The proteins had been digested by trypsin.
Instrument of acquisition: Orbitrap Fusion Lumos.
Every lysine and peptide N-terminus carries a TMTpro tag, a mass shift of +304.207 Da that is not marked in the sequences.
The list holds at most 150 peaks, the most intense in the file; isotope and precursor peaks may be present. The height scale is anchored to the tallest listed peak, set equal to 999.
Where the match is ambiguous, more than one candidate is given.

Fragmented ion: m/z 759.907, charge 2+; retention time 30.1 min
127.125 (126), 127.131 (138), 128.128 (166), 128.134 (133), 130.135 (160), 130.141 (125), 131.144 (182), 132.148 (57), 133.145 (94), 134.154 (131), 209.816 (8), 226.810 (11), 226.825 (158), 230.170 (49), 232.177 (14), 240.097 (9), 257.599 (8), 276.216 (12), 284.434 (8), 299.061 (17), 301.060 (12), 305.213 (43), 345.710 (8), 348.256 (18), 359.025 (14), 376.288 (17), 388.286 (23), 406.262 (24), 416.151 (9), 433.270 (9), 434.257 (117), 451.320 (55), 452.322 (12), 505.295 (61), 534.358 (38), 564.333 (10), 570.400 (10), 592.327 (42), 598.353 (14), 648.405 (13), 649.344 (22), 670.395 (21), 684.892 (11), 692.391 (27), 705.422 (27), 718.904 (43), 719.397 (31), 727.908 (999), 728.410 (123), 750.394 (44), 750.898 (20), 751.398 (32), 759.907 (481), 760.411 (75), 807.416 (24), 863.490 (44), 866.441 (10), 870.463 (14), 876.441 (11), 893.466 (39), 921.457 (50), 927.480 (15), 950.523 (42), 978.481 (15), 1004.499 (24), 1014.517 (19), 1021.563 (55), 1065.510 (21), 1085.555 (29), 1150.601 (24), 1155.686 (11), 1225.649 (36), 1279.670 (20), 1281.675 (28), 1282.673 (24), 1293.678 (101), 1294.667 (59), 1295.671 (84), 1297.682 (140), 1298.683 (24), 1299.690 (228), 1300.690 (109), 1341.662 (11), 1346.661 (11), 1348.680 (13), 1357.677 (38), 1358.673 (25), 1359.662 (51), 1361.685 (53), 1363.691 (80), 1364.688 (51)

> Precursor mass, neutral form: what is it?
By the relation M = (m/z − 1.00728) × 2, M is 1517.799 Da.

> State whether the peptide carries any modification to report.
Yes, report oxidation on M8.

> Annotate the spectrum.
- 451.320: y1
- 598.353: y2
- 870.463: y5
- 927.480: y6
- 1014.517: y7
- 1085.555: y8
- 434.257: b1
- 505.295: b2
- 592.327: b3
- 649.344: b4
- 750.394: b5
- 807.416: b6
- 921.457: b7
- 534.358: y2-CH4SO
- 705.422: y4-CH4SO
- 863.490: y6-CH4SO
- 950.523: y7-CH4SO
- 1021.563: y8-CH4SO
- 1004.499: b8-CH4SO
- 406.262: a1
- 564.333: a3
- 893.466: a7
- 727.908: prec-CH4SO++
- 759.907: prec++
- 305.213: intact tag
- 127.125: reporter ion
- 127.131: reporter ion
- 128.128: reporter ion
- 128.134: reporter ion
- 130.135: reporter ion
- 130.141: reporter ion
- 131.144: reporter ion
- 132.148: reporter ion
- 133.145: reporter ion
- 134.154: reporter ion
- 452.322: y1 isotope
- 728.410: prec-CH4SO++ isotope
- 751.398: b5 isotope
- 760.411: prec++ isotope

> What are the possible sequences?
EASGTGNM[Oxidation]K
Probability: 0.99
Competing matches: n/a

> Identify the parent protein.
Glycogen phosphorylase, muscle form (PYGM, P00489, Oryctolagus cuniculus), residues 673 to 681.

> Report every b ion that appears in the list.
b1, b2, b3, b4, b5, b6 and b7.